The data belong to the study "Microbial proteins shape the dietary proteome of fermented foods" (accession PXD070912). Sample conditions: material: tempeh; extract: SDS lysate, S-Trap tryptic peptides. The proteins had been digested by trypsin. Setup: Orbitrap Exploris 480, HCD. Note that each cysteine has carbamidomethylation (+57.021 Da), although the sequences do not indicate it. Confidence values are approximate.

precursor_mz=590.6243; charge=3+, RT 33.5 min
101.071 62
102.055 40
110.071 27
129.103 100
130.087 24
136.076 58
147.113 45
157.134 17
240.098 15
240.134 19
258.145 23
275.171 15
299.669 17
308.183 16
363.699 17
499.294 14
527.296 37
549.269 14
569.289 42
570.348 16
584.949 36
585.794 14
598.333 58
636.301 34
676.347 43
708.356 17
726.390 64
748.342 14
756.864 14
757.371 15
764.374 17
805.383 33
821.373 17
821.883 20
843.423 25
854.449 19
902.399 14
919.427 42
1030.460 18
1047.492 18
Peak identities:
m/z 101.071: imm(Q)
m/z 102.055: imm(E)
m/z 129.103: y(1)-H2O+
m/z 130.087: y(1)-NH3+
m/z 136.076: imm(Y)
m/z 147.113: y(1)+
m/z 240.134: b(2)-H2O+
m/z 258.145: b(2)+
m/z 499.294: b(4)+
m/z 569.289: p-CH4SO+++
m/z 584.949: p-NH3+++
m/z 636.301: y(5)+
m/z 748.342: y(13)-NH3++
m/z 756.864: y(13)++
m/z 757.371: y(13)++ iso1
m/z 764.374: y(6)+
m/z 821.373: y(14)++
m/z 843.423: b(8)+
Possible sequences:
- KEQLGTEGYQEM[Oxidation]GRK: high
Mods: oxidation on M12
Chemical formula: C73H120N22O27S
Bond coverage: 7 of 14